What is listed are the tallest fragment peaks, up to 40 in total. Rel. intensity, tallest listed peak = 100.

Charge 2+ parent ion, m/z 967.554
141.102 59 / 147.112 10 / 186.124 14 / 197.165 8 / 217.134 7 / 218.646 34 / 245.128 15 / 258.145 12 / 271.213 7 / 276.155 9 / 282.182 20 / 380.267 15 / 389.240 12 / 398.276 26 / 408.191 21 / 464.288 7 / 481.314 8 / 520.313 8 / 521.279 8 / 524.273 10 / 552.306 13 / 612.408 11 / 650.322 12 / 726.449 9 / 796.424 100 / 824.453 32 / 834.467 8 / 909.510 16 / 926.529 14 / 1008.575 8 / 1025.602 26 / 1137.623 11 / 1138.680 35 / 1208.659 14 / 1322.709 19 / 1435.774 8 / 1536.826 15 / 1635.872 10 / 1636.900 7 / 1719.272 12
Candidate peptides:
#1 K[Carbamidomethyl]LVTLNAEVIPFYLEK (prob. 60%)
#2 [Carbamidomethyl]-KLVTLNAEVIPFYLEK (prob. 30%)
The peaks do not settle the modification site.
From protein: Glutathione S-transferase S1 (GstS1, P41043); Protein positions: 163-178
Peak identities, taking the likeliest candidate: y1 at 147.112, internal PF-CO at 217.134, internal PF at 245.128, y2-H2O at 258.145, a2 at 271.213, y2 at 276.155, b2-NH3 at 282.182, b3-H2O at 380.267, y3 at 389.240, b3 at 398.276, internal PFY at 408.191, b4-H2O at 481.314, internal IPFY at 521.279, y4 at 552.306, b5 at 612.408, internal PFYLE at 650.322, b6 at 726.449, y6 at 796.424, y7 at 909.510, b8 at 926.529, y8 at 1008.575, b9 at 1025.602, y9 at 1137.623, b10 at 1138.680, y10 at 1208.659, y11 at 1322.709, y12 at 1435.774, y13 at 1536.826, y14 at 1635.872

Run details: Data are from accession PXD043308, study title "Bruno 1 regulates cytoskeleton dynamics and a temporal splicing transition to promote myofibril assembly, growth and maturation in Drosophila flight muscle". Source organism: Drosophila melanogaster. Sample details: material: flight muscle. Protease: trypsin. Fragment spectra were generated by HCD and measured on Q Exactive HF.